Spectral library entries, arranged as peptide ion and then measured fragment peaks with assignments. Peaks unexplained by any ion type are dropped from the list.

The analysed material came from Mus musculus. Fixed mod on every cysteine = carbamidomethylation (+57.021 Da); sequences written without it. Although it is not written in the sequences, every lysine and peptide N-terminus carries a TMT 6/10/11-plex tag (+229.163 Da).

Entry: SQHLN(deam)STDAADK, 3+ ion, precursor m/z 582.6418
110.072(955) "imm(H)"
217.083(110) "int TD"
230.171(938) "whole tag"
291.664(604) "b3^2+"
317.203(180) "b1"
348.206(112) "b4^2+"
376.277(917) "y1"
405.720(642) "b5^2+"
417.267(145) "a2"
440.231(152) "b6-18^2+"
445.262(1000) "b2"
449.236(97) "b6^2+"
491.304(410) "y2"
554.326(272) "a3"
557.275(130) "b8^2+"
557.776(131) "b8^2+ M+1"
562.343(550) "y3"
633.379(377) "y4"
748.404(245) "y5"
810.432(100) "b5"
849.454(76) "y6"
936.485(90) "y7"
1051.514(103) "y8"
Assignment confidence: 0.99

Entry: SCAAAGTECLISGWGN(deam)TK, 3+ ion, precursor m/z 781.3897
133.043(206) "imm(C(cam))"
159.092(345) "imm(W)"
230.171(984) "whole tag"
376.276(846) "y1"
477.234(126) "b2"
477.324(1000) "y2"
520.274(84) "a3"
548.271(265) "b3"
592.351(152) "y3"
619.308(571) "b4"
649.373(546) "y4"
662.352(86) "a5"
690.345(574) "b5"
747.367(430) "b6"
820.426(105) "a7"
830.404(146) "b7-18"
835.453(81) "y5"
848.415(269) "b7"
892.475(142) "y6"
949.471(155) "a8"
959.446(78) "b8-18"
977.458(446) "b8"
979.507(212) "y7"
1109.495(156) "a9"
1137.489(356) "b9"
1250.574(107) "b10"
Assignment confidence: 0.99

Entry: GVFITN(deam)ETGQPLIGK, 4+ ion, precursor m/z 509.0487
120.081(130) "imm(F)"
159.077(59) "int TG"
183.150(191) "int PL-28"
186.088(63) "int GQ"
189.088(22) "int TN(deam)-28"
199.072(23) "int TN(deam)-18"
211.145(124) "int PL"
217.083(112) "int TN(deam)"
230.171(171) "whole tag"
245.077(89) "int N(deam)E"
269.125(30) "int TGQ-18"
287.136(78) "int TGQ"
287.193(87) "b1"
328.115(48) "int TN(deam)E-18"
346.125(72) "int TN(deam)E"
358.266(169) "a2"
376.277(138) "y1"
378.764(19) "y5^2+"
386.261(475) "b2"
433.298(945) "y2"
447.173(23) "int TN(deam)ET"
505.335(179) "a3"
533.330(1000) "b3"
546.383(630) "y3"
618.420(90) "a4"
646.415(335) "b4"
659.468(87) "y4"
729.453(37) "b5-18"
747.463(98) "b5"
756.521(300) "y5"
862.490(184) "b6"
991.533(78) "b7"
Assignment confidence: 0.99

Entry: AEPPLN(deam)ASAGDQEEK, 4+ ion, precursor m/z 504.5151
141.066(24) "int AS-18"
159.077(144) "int AS"
173.056(57) "int GD"
187.072(62) "int N(deam)A"
216.099(31) "int SAG"
230.171(220) "whole tag"
240.099(26) "int QE-18"
244.093(102) "int DQ"
244.158(51) "y2-18^2+"
256.093(139) "int N(deam)AS-18"
258.109(27) "int QE"
273.213(43) "a1"
274.104(44) "int N(deam)AS"
301.115(23) "int GDQ"
301.208(154) "b1"
326.172(97) "int PLN(deam)"
331.125(41) "int SAGD"
372.709(39) "y4-18^2+"
376.277(583) "y1"
402.256(99) "a2"
412.241(29) "b2-18"
423.225(128) "int PPLN(deam)"
430.251(1000) "b2"
487.309(194) "y2-18"
527.304(924) "b3"
616.352(83) "y3-18"
634.363(256) "y3"
709.446(41) "a5"
737.442(130) "b5"
745.395(97) "y4-17"
762.422(45) "y4"
852.469(184) "b6"
877.449(25) "y5"
923.505(31) "b7"
934.470(60) "y6"
992.528(32) "b8-18"
Assignment confidence: 0.99

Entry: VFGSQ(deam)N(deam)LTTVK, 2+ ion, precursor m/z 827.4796
120.081(38) "imm(F)"
230.171(1000) "whole tag"
301.245(316) "a1"
329.240(339) "b1"
376.277(312) "y1"
448.314(35) "a2"
475.346(111) "y2"
476.309(111) "b2"
533.331(72) "b3"
576.394(109) "y3"
592.368(38) "a4"
620.364(58) "b4"
677.443(89) "y4"
721.412(36) "a5"
749.407(64) "b5"
790.528(81) "y5"
864.434(343) "b6"
905.555(32) "y6"
977.519(74) "b7"
1078.567(44) "b8"
1325.722(32) "y10"
Assignment confidence: 0.99